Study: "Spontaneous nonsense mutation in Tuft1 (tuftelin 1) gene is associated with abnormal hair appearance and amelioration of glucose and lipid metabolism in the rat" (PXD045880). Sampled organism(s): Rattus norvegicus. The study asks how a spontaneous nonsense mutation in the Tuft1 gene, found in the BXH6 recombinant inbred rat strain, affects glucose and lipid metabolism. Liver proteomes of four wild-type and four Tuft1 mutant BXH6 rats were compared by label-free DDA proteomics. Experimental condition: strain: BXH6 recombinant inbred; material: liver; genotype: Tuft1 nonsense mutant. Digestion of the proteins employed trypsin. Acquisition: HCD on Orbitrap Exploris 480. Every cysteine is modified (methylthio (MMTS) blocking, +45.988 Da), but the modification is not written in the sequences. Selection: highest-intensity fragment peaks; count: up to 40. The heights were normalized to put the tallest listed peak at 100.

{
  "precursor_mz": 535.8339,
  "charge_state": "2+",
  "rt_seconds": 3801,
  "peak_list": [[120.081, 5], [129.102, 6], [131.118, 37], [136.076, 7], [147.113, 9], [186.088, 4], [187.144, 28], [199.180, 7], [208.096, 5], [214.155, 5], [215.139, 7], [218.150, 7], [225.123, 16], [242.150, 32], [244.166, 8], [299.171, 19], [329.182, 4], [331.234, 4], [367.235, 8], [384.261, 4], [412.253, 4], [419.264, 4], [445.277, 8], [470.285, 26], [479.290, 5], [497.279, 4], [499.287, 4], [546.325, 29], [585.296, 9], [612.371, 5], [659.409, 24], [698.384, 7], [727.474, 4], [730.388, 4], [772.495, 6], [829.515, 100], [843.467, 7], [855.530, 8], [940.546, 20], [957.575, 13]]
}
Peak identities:
147.113 → y1 +K
218.150 → y2 +A
331.234 → y3 +L
445.277 → y4 +N
546.325 → y5 +T
659.409 → y6 +I
772.495 → y7 +L
829.515 → y8 +G
957.575 → y9 +Q
479.290 → y9^2
242.150 → b2 +IQ
299.171 → b3 +G
412.253 → b4 +L
129.102 → y1-H2O
940.546 → y9-NH3
470.285 → y9-H2O^2
225.123 → b2-NH3
214.155 → a2
384.261 → a4
186.088 → QG internal
187.144 → IT-CO internal
215.139 → IT internal
329.182 → ITN internal
Top candidate: IQGLITNLAK
P(correct): 99%
Close rivals: none close
Calculated mass: 1069.6495 Da | Mass error: +3.5 ppm | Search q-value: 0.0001 | Residues the ladder does not order: none